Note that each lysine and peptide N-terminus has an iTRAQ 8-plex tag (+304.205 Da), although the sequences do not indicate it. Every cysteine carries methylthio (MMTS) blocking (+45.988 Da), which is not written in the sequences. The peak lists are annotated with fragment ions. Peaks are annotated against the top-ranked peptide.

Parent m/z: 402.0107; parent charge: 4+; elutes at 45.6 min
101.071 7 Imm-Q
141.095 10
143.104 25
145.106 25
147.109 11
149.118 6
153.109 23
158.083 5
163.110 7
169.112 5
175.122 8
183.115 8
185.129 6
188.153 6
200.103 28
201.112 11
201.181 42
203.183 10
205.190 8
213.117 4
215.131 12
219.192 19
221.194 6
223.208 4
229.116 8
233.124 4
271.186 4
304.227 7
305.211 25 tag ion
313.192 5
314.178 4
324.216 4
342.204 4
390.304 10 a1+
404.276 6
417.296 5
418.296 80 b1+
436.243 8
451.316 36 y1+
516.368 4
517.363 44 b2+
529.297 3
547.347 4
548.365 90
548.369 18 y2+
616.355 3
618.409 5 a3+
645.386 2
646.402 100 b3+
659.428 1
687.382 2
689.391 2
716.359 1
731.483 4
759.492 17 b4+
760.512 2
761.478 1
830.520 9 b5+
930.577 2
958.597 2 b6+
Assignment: LVEIAQVPK (prob. 0.99)
PTMs: only the fixed ones
Elemental formula: C60[13C]14H129N17[15N]2O19
Calculated mass: 1604.0123 Da
Mass error: +0.9 ppm
Share of listed intensity explained: 43%
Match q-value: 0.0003
From protein: UTP--glucose-1-phosphate uridylyltransferase (UGP2, Q16851)
Residues the ladder does not order: none

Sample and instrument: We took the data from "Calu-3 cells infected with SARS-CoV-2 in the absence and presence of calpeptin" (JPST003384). Organism of origin: Homo sapiens. Experimental condition: strain: Calu-3; material: cells. The protease here was trypsin. Spectrometer: TripleTOF 5600.